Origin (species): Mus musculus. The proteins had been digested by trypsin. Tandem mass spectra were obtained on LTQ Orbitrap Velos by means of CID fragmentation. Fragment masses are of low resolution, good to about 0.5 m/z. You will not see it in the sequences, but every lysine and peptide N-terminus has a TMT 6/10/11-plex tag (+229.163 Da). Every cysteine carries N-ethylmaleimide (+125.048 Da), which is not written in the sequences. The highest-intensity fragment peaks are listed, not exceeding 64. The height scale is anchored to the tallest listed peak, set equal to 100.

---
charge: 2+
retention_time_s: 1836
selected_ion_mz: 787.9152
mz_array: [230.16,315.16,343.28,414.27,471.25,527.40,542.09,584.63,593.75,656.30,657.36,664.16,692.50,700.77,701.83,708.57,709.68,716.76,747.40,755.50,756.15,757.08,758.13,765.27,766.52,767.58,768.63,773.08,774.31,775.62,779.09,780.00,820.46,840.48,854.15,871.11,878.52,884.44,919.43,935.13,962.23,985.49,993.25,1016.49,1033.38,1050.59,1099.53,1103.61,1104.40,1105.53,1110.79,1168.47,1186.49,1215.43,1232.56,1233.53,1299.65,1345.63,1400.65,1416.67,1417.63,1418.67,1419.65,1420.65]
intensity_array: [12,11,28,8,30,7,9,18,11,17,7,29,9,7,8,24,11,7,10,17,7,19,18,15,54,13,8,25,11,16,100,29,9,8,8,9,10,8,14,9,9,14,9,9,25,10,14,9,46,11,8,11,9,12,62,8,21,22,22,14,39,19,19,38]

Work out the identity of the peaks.
ion	m/z
precursor-H2O++	779.09
y10	1232.56
y9	1104.40
b2	471.25
b1	343.28
y8	1033.38
b10	1400.65
b9	1299.65
b4	656.30
b6	985.49
b7	1099.53
y7	919.43
y9 isotope	1105.53
b8-H2O	1168.47
a1	315.16
b8	1186.49
y10 isotope	1233.53
b5	884.44
b4 isotope	657.36

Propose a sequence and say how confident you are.
* LQANCTNSITR - almost certain

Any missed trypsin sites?
It has none.